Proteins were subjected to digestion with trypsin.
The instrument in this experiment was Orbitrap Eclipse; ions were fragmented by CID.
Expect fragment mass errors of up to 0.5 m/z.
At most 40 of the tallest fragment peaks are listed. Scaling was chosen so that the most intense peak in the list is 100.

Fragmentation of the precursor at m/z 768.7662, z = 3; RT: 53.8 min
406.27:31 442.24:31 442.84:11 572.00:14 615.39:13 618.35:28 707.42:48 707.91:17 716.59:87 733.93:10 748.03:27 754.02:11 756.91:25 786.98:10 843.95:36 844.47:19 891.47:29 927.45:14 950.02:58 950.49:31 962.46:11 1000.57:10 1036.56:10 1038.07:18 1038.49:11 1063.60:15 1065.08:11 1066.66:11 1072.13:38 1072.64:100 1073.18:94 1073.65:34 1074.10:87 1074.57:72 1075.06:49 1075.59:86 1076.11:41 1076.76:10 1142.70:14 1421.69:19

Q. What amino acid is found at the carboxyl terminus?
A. It is lysine (K).

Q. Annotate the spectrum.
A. 1142.70 (y5); 572.00 (y5++); 615.39 (y6++); 707.42 (y8++); 843.95 (y11++); 950.02 (y13++); 406.27 (b1); 618.35 (b3); 891.47 (b6); 962.46 (b7); 1075.59 (b8); 1421.69 (b12); 927.45 (b13++)

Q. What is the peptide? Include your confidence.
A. (tmtpro)-TPDSADALSGSDK(tmtpro)K(tmtpro)
Est. probability: 99%

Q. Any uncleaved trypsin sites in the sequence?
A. Number missed: 1, directly after K13.

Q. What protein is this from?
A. Cell envelope-associated transcriptional attenuator LytR-CpsA-Psr (KY5_3209, A0A291Q9Q4), residues 534 to 547.